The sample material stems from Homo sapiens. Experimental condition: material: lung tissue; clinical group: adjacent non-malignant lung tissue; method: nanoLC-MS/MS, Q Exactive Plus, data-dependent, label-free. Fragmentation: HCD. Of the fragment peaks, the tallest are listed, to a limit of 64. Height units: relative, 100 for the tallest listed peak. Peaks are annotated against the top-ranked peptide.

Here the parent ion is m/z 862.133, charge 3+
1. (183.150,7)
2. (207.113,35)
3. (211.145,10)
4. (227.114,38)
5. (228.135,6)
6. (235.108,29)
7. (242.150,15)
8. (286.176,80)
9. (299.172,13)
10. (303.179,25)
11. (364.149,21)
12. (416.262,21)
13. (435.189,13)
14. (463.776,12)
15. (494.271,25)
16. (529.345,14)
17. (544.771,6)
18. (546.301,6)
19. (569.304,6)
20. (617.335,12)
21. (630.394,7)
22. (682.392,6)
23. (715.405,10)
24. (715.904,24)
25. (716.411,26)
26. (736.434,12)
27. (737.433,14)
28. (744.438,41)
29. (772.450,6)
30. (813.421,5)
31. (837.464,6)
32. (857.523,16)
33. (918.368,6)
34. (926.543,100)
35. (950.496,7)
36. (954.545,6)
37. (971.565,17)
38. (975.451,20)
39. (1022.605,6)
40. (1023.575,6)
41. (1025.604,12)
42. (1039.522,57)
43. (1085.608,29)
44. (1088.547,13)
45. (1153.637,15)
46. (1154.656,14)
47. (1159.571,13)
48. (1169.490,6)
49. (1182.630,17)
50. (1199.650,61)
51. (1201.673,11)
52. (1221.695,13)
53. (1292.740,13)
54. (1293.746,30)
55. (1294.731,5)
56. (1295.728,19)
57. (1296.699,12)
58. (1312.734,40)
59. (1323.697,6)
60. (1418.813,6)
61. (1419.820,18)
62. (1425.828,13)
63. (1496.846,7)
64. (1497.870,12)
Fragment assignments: 303.179 (y2+ +QR) | 416.262 (y3+ +I) | 529.345 (y4+ +L) | 630.394 (y5+ +T) | 744.438 (y6+ +N) | 857.523 (y7+ +L) | 971.565 (y8+ +N) | 1085.608 (y9+ +N) | 1199.650 (y10+ +N) | 1312.734 (y11+ +L) | 1425.828 (y12+ +I) | 1496.846 (y13+ +A) | 954.545 (y17++) | 235.108 (b2+ +SF) | 364.149 (b3+ +E) | 435.189 (b4+ +A) | 975.451 (b10+) | 1088.547 (b11+ +I) | 1159.571 (b12+ +A) | 1182.630 (y10-NH3+) | 1294.731 (y11-H2O+) | 207.113 (a2+) | 228.135 (int. NI) | 242.150 (int. IQ) | 299.172 (int. LAN)
Top candidate: SFEAQGGLANIAILNNNLNTLIQR [firm, 99%]
PTMs: none | Chemical formula: C112H186N34O36 | Theoretical neutral mass: 2583.3769 Da | Bond coverage: 17 of 23 | Measured neutral mass: 2583.377 Da | Stretches of unproven order: S1-F2, Q5-G7, L8-N10, Q23-R24